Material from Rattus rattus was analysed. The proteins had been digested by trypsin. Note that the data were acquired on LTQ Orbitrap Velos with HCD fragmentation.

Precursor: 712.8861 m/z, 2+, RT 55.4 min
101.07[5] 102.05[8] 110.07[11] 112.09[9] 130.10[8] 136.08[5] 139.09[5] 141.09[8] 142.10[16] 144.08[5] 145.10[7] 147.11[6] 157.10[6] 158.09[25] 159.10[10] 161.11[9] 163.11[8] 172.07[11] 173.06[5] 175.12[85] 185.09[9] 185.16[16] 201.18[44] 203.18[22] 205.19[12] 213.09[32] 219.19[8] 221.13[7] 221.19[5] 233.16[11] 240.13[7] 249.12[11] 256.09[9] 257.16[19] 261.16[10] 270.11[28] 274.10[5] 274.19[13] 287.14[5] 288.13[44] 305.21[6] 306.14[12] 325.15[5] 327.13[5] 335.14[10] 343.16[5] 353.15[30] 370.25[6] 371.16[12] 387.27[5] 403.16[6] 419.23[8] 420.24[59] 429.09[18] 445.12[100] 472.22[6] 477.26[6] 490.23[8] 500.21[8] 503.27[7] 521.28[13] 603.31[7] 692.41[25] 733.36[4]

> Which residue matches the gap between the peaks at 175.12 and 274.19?
The observed gap, 99.07, agrees with the residue mass of valine (V), 99.07.

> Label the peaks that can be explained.
175.12 = y1 +R; 274.19 = y2 +V; 387.27 = y3 +L; 692.41 = y6 +GTF; 503.27 = y9++ +TPD; 420.24 = b1 +[+304.2054]-D; 521.28 = b2 +T; 733.36 = b4 +PD; 158.09 = y1-NH3; 257.16 = y2-NH3; 370.25 = y3-NH3; 256.09 = internal DGT-H2O; 270.11 = internal PDG; 274.10 = internal DGT; 288.13 = internal GTF-H2O; 306.14 = internal GTF; 371.16 = internal TPDG; 419.23 = internal GTFL; 112.09 = immonium R-NH3; 305.21 = cleaved tag

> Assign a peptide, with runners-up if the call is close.
[+304.2054]-DTPDGTFLVR, 99%

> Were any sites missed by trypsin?
The peptide contains none.

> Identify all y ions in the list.
y1, y2, y3, y6 and y9.

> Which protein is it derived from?
Phosphatidylinositol 3-kinase regulatory subunit beta (Pik3r2, Q63788, Rattus norvegicus), residues 340 to 349.